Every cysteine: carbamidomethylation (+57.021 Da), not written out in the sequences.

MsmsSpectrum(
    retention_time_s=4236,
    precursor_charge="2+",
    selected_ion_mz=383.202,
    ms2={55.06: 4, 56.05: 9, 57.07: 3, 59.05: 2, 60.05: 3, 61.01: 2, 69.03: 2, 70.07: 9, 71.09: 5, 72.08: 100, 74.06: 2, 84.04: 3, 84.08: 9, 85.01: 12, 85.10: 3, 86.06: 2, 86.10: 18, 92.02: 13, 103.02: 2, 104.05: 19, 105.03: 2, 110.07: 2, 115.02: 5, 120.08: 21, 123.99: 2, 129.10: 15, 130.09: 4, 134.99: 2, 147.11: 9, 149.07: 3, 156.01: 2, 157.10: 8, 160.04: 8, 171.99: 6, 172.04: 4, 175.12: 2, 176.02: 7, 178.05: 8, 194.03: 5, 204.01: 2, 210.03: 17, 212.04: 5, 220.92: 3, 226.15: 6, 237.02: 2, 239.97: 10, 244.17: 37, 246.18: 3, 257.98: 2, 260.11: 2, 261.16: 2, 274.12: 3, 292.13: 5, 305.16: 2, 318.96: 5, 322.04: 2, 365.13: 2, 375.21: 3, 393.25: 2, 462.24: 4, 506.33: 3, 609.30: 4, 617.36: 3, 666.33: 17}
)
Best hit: VGFSMPK, confident
Formula: C35H56N8O9S; Theoretical neutral mass: 764.3891 Da; Explained intensity: 58%; Cleavages seen: 6 of 6; Measured neutral mass: 764.389 Da; Order not shown by the fragments: none
Assignments:
60.05,Imm-S
70.07,Imm-P
72.08,Imm-V
84.08,Imm-K-NH3
104.05,Imm-M
120.08,Imm-F
129.10,a2
130.09,y1-NH3
147.11,y1
157.10,b2
226.15,y2-H2O
244.17,y2
274.12,GFS-H2O internal
292.13,GFS internal
305.16,y5^2
375.21,y3
462.24,y4
609.30,y5
666.33,y6

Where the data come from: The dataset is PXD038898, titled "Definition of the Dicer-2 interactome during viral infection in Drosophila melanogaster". Biological source: Drosophila melanogaster. Recorded for this sample: material: whole adult flies; extract: anti-GFP immunoprecipitate. Proteolytic enzyme: trypsin. MS instrument: Q Exactive.